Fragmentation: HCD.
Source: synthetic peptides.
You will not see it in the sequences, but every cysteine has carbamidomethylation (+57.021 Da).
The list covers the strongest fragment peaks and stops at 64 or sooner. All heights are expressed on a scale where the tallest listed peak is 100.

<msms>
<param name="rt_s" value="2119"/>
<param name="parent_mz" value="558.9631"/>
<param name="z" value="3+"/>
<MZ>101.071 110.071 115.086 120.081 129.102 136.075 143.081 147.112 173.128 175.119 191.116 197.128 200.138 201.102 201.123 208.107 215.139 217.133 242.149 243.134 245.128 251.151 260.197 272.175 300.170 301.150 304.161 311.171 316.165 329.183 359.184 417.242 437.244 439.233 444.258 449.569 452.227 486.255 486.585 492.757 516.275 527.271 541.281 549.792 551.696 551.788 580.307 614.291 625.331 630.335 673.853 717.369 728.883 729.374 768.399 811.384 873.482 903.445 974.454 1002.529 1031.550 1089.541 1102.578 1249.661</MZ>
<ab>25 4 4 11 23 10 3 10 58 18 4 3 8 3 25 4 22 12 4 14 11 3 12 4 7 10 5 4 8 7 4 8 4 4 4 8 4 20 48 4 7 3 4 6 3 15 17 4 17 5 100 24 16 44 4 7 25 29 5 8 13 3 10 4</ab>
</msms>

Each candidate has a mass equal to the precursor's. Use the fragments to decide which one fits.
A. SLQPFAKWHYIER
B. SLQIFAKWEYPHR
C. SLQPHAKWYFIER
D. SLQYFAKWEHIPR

Candidate A.

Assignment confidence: confident, 99%
Assigned peaks:
  101.071 imm Q
  110.071 imm H
  120.081 imm F
  136.075 imm Y
  173.128 a2
  175.119 y1
  200.138 int. AK
  201.123 b2
  215.139 int. IE-CO
  217.133 int. PF-CO
  242.149 int. LQ
  243.134 int. IE
  245.128 int. PF
  304.161 y2
  311.171 b3-H2O
  316.165 int. PFA
  329.183 b3
  359.184 y5 2+
  417.242 y3
  444.258 int. PFAK
  449.569 y10 3+
  452.227 y6 2+
  516.275 y7 2+
  551.788 y8 2+
  580.307 y4
  625.331 y9 2+
  630.335 int. PFAKW
  673.853 y10 2+
  717.369 y5
  728.883 y11-H2O 2+
  729.374 y11-NH3 2+
  903.445 y6
  1031.550 y7
  1102.578 y8
  1249.661 y9